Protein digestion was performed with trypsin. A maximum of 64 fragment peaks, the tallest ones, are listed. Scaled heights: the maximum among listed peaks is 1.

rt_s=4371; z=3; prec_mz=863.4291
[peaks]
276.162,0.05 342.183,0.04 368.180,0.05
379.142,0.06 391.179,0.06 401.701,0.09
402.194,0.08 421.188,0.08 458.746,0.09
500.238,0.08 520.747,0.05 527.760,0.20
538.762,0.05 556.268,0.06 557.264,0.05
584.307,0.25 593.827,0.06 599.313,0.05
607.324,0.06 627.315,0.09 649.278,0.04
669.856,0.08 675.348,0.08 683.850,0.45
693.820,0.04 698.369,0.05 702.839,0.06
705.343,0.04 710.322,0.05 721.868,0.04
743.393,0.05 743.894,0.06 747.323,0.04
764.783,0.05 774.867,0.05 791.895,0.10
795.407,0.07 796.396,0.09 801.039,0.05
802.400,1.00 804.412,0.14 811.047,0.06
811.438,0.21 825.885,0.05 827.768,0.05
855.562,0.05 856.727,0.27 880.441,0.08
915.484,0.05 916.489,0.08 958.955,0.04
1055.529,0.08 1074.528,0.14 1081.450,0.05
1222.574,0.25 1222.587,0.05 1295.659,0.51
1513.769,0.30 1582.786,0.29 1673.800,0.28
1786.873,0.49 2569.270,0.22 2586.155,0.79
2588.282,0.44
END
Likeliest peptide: RAADAAAAIGEGLQAFC[Carbamidomethyl]IPGSVADTR (99%)
PTMs: carbamidomethylation on C17 | Chemical formula: C109H178N34O37S | Bond coverage: 12 of 25 | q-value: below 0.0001
What each peak is: 276.162 is y2 | 705.343 is y7 | 802.400 is y8 | 401.701 is y8++ | 915.484 is y9 | 1222.587 is y11 | 796.396 is y15++ | 627.315 is b7 | 811.438 is b9 | 527.760 is b12++ | 584.307 is b13++ | 1295.659 is b14 | 683.850 is b15++ | 1513.769 is b16 | 1673.800 is b17 | 1786.873 is b18 | 702.839 is y13-NH3++ | 675.348 is b15-NH3++ | 1055.529 is b22-NH3++ | 2588.282 is prec | 379.142 is internal-AFC[Carbamidomethyl] | 421.188 is internal-FC[Carbamidomethyl]I